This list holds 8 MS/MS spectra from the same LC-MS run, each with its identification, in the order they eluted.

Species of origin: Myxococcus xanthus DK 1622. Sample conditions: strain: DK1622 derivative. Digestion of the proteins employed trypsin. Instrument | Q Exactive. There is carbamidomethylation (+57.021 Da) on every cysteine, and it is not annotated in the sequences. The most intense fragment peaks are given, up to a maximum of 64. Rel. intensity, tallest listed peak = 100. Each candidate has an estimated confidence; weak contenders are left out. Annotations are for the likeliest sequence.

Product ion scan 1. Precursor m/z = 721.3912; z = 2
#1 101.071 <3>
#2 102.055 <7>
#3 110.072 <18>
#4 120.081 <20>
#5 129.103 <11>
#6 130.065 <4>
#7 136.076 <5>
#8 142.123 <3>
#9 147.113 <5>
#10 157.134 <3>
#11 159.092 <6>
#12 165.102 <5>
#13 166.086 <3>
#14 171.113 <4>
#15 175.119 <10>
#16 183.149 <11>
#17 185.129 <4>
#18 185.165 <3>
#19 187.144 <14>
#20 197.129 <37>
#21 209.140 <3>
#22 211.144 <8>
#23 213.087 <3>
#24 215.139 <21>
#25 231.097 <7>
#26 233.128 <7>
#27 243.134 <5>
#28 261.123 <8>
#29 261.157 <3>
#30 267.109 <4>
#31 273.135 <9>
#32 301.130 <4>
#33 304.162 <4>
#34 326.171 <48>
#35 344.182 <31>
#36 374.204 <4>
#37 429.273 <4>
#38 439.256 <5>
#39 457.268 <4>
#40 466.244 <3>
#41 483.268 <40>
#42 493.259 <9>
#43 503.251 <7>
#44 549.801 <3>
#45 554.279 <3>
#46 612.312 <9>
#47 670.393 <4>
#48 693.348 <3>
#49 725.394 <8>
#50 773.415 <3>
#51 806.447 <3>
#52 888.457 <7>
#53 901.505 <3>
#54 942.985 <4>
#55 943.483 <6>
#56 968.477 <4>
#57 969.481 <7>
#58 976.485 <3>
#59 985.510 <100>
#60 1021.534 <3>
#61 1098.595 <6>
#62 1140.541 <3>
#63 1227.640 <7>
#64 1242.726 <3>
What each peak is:
y9: 985.510
b3-H2O: 326.171
y5: 483.268
b2-H2O: 197.129
b3: 344.182
b2: 215.139
a2: 187.144
internal-LP-CO: 183.149
y1: 175.119
y6: 612.312
y9++: 493.259
y7: 725.394
internal-PY: 261.123
internal-LP: 211.144
y8: 888.457
Imm-E: 102.055
internal-PY-CO: 233.128
y11: 1227.640
internal-ELPY: 503.251
internal-TE: 231.097
y10: 1098.595
internal-EL: 243.134
b4-H2O: 439.256
Imm-Y: 136.076
a4: 429.273
b4: 457.268
y9-NH3: 968.477
y5-NH3: 466.244
internal-TE-H2O: 213.087
y10++: 549.801
Putative IDs:
* LTELPYLEPGPGR | almost certain
Error: +4.6 ppm; Explained intensity: 72%

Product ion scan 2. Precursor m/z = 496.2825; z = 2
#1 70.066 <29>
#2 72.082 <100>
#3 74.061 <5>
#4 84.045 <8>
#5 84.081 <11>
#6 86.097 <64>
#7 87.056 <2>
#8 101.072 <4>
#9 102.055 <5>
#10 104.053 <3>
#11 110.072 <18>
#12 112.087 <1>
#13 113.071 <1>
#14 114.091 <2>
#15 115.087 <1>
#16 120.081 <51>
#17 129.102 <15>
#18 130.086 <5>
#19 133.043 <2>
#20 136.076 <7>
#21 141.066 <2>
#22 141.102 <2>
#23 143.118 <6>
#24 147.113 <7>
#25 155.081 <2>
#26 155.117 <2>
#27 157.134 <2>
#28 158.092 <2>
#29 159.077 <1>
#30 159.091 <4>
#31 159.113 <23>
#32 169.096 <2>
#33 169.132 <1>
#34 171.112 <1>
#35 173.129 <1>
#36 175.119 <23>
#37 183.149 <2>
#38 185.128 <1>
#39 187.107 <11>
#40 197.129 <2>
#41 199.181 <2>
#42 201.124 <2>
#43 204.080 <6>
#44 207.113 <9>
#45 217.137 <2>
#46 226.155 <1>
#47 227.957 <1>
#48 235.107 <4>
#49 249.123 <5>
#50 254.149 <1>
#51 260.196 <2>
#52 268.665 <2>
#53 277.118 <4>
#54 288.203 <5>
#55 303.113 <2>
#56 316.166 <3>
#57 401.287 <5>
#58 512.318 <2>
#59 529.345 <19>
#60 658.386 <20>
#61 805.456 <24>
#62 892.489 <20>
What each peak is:
Imm-V: 72.082
Imm-L/I: 86.097
Imm-F: 120.081
y6: 805.456
y1: 175.119
a2: 159.113
y7: 892.489
y5: 658.386
y4: 529.345
b2: 187.107
internal-SF-CO: 207.113
Imm-E-H2O: 84.045
internal-FE-CO: 249.123
Imm-E: 102.055
y3: 401.287
y2: 288.203
internal-SF: 235.107
internal-FE: 277.118
Imm-Q: 101.072
b3-H2O: 316.166
b2-H2O: 169.096
y4-NH3: 512.318
y1-NH3: 158.092
Imm-R-NH3: 112.087
Putative IDs:
* VSFEQLLR | almost certain
Error: +0.6 ppm; Explained intensity: 72%

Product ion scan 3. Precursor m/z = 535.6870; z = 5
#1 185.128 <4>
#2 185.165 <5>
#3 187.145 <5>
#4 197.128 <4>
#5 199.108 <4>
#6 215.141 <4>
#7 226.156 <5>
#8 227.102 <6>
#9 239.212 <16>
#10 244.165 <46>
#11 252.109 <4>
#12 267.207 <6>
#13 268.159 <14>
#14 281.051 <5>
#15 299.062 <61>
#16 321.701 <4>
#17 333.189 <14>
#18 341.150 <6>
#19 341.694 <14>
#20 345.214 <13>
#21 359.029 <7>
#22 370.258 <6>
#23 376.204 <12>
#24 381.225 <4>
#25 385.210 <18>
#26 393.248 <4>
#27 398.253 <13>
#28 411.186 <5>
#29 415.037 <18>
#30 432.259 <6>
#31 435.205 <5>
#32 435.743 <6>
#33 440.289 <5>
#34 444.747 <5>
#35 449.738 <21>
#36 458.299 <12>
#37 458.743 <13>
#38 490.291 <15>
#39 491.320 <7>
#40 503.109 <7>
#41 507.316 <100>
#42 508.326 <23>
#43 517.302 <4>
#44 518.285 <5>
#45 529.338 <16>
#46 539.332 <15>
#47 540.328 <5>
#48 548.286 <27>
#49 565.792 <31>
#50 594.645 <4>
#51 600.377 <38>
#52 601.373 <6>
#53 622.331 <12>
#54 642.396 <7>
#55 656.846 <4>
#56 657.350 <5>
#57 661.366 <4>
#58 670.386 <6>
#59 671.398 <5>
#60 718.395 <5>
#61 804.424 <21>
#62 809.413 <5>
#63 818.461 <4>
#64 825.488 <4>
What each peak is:
y2: 244.165
y6: 600.377
b10++: 565.792
b8-H2O++: 449.738
b7++: 385.210
y5: 529.338
b5++: 268.159
b6++: 341.694
b4: 398.253
b8++: 458.743
y3: 345.214
y4: 458.299
b7-H2O++: 376.204
b11++: 622.331
internal-PEN: 341.150
a4: 370.258
y2-H2O: 226.156
b5-NH3: 518.285
b12-H2O++ iso1: 657.350
y4-H2O: 440.289
b4-NH3: 381.225
b12-H2O++: 656.846
b5-H2O: 517.302
Putative IDs:
* RAGLHFSFVDLSKPENFEAAITPK | almost certain
Error: +2.7 ppm; Explained intensity: 41%

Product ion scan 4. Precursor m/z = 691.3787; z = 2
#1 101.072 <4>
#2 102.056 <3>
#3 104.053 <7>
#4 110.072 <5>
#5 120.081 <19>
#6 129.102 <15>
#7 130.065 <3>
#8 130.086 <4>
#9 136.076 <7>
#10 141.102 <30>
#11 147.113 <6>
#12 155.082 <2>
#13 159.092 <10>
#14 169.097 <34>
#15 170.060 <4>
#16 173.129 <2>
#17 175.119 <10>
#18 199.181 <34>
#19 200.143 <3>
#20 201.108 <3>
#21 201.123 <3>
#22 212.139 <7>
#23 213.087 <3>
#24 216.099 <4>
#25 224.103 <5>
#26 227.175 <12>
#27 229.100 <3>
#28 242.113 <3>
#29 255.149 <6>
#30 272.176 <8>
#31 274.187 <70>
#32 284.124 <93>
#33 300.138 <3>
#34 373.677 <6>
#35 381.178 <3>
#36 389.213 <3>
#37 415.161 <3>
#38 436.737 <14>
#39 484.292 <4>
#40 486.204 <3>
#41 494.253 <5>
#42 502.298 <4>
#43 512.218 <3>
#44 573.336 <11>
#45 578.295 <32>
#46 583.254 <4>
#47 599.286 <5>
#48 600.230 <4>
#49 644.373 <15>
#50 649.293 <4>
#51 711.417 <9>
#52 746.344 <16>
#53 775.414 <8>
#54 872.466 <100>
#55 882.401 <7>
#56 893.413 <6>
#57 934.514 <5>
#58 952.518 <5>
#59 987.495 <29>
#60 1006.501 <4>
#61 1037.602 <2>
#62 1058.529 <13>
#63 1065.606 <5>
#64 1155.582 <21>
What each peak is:
y8: 872.466
internal-PAD: 284.124
y2: 274.187
internal-PA: 169.097
a2: 199.181
y11++: 578.295
internal-PA-CO: 141.102
y9: 987.495
y11: 1155.582
y6: 644.373
y8++: 436.737
y10: 1058.529
b2: 227.175
y5: 573.336
y1: 175.119
y7: 775.414
Imm-M: 104.053
y9++: 494.253
internal-PMAALD: 599.286
internal-PADPMA: 583.254
y4: 502.298
y4-H2O: 484.292
y3: 389.213
internal-PADPM: 512.218
internal-DP: 213.087
internal-PADP: 381.178
internal-PM: 229.100
internal-PMA: 300.138
Putative IDs:
* LLPADPMAALDVR | almost certain
Error: -0.5 ppm; Explained intensity: 74%

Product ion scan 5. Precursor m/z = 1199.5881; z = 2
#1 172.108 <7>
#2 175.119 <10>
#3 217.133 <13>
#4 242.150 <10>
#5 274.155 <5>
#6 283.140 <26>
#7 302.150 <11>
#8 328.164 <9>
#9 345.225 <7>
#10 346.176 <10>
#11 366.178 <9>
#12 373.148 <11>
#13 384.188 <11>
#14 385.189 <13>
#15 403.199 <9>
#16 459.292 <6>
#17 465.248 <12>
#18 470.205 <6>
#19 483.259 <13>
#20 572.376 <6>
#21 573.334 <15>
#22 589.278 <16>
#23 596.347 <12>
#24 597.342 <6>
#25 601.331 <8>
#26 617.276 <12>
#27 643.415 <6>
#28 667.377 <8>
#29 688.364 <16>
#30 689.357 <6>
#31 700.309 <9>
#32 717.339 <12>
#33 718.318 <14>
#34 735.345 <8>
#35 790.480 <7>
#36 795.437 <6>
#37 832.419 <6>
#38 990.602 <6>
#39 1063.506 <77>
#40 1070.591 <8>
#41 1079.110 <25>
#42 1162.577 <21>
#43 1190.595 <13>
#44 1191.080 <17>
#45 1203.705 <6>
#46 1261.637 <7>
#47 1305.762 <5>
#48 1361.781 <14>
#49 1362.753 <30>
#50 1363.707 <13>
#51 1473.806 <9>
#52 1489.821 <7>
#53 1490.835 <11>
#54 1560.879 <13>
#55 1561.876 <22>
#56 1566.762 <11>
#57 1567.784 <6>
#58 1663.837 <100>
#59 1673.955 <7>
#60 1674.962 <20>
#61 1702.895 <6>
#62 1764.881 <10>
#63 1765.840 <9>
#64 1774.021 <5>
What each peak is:
y15: 1663.837
y9: 1063.506
y10: 1162.577
precursor-NH3++: 1191.080
y6: 688.364
y5: 573.334
b7-NH3: 718.318
precursor-H2O++: 1190.595
b6-NH3: 617.276
b7-H2O: 717.339
b4-NH3: 373.148
internal-FGP: 302.150
y14: 1566.762
internal-PFT: 346.176
y1: 175.119
y16: 1764.881
internal-GPFT: 403.199
internal-PFT-H2O: 328.164
internal-PGFTVV: 601.331
b7: 735.345
y11: 1261.637
y3: 345.225
y15++: 832.419
b5-NH3: 470.205
Putative IDs:
* QGFGPFTPGFTVVPYDDVEAVR | highly likely
Error: -1.0 ppm; Explained intensity: 49%

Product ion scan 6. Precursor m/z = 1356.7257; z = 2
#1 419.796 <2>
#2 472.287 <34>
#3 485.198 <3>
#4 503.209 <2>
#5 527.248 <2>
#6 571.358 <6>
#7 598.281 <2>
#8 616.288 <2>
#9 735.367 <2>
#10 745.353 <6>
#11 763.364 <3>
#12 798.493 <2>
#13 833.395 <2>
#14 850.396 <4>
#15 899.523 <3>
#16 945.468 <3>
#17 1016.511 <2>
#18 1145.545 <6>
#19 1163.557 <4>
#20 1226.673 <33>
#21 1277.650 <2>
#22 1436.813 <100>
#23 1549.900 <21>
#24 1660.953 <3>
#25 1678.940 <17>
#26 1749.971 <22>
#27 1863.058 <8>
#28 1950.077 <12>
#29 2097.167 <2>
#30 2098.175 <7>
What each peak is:
y14: 1436.813
y4: 472.287
y12: 1226.673
y17: 1749.971
y15: 1549.900
y16: 1678.940
y19: 1950.077
y18: 1863.058
b8-H2O: 745.353
b12-H2O: 1145.545
y5: 571.358
b9: 850.396
b12: 1163.557
y9: 899.523
b8: 763.364
b10-H2O: 945.468
b6-H2O: 527.248
y20: 2097.167
b11-H2O: 1016.511
y8: 798.493
b7-H2O: 598.281
a8: 735.367
b7: 616.288
Putative IDs:
* LTGASDAFSLAELPLPTETGGLVPLSR | highly likely
Error: -0.5 ppm; Explained intensity: 94%

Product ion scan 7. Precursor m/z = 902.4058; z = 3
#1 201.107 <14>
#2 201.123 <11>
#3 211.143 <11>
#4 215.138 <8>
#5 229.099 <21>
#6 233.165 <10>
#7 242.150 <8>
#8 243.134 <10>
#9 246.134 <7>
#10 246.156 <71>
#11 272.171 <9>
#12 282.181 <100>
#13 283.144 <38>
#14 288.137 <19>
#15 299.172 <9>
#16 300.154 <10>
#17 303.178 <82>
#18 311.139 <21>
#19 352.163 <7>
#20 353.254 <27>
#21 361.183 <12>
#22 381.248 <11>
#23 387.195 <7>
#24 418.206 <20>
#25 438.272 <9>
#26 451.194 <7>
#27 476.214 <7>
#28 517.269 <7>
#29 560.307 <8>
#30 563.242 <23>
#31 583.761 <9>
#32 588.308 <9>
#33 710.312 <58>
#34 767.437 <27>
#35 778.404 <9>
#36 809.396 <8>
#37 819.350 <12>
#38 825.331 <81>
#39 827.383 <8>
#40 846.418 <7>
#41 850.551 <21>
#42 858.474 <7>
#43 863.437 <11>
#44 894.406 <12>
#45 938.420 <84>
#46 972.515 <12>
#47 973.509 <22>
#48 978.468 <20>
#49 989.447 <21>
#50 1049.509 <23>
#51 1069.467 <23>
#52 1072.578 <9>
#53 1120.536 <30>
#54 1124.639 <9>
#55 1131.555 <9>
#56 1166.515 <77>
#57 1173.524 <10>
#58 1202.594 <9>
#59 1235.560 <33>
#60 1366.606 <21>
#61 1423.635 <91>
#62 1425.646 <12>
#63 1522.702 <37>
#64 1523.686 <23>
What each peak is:
y8: 938.420
y7: 825.331
y10: 1166.515
y2: 246.156
y6: 710.312
a2: 283.144
y5: 563.242
y9: 1069.467
b2: 311.139
y3: 361.183
b12: 1425.646
y10++: 583.761
b4-H2O: 451.194
internal-FGF: 352.163
y4: 476.214
Putative IDs:
* YFGTFGFLQSYNNPMLDFSDDAR | almost certain
Error: +1.9 ppm; Explained intensity: 36%
Another precursor seems to contribute: QGLAQDDVFESIEAEVNAQVDQAVK, charge 3, m/z 901.77; its peaks: b3 299.172, y5 560.307, y8 858.474, y9 972.515

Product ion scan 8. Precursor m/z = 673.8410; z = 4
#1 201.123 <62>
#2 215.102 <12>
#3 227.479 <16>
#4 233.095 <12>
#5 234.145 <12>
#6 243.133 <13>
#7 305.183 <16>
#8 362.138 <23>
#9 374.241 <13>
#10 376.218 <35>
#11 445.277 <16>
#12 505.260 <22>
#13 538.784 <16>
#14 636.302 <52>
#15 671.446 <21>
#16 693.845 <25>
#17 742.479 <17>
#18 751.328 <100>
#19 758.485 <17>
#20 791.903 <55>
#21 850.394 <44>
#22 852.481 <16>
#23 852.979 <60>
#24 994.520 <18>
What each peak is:
y7: 751.328
b14-H2O++: 791.903
y6: 636.302
y8: 850.394
y4: 376.218
b12++: 693.845
b3: 362.138
y5: 505.260
b10++: 538.784
y3: 305.183
internal-IE: 243.133
b2: 233.095
y2: 234.145
internal-VD: 215.102
Putative IDs:
* MTEVKPGVPHFYLTIEVDMEAASK | highly likely
Error: +2.3 ppm; Explained intensity: 63%